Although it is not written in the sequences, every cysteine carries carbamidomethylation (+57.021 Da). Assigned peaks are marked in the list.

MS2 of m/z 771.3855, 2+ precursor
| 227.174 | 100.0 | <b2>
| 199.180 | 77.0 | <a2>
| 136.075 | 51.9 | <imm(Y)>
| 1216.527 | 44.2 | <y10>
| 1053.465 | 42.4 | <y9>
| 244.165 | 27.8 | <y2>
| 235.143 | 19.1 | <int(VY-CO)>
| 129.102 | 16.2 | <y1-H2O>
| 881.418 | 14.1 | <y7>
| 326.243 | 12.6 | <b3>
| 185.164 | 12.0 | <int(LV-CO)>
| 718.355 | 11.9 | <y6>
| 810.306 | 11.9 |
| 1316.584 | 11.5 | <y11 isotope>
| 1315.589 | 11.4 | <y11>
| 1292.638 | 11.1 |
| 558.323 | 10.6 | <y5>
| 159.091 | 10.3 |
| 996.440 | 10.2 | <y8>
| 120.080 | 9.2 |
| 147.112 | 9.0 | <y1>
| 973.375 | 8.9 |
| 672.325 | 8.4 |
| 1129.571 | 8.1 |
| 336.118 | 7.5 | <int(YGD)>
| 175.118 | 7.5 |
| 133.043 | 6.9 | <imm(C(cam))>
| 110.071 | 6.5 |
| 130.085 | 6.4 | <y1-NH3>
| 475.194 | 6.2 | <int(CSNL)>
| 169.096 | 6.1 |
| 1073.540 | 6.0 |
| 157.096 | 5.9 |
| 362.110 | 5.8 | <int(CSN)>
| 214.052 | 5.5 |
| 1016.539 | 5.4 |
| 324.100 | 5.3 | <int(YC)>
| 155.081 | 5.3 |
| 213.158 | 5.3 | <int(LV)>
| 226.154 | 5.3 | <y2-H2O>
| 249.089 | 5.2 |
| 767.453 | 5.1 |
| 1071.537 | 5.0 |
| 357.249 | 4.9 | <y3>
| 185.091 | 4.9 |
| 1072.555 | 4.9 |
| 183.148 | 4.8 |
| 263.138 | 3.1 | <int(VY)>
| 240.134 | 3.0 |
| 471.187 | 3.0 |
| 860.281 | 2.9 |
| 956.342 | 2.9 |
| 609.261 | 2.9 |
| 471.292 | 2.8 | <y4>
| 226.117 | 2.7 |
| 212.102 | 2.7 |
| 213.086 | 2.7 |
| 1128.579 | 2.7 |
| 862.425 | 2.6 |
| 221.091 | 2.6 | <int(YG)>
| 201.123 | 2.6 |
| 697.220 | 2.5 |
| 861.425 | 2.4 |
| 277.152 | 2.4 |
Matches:
  LLVYGDYCSNLPK, probability 99%
Mods: only the fixed ones
Elemental formula: C70H108N16O21S
Monoisotopic mass: 1540.7596 Da
Protein: VAV (MEDL_67046, A0A8S3VDH0)
Organism: Mytilus edulis
Precursor neutral mass: 1540.756 Da

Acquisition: Species: Mytilus edulis. Sample details: material: digestive gland mitochondria; extract: phosphoprotein enrichment; treatment: normoxic control. Proteins were digested with trypsin. These spectra were measured on Q Exactive.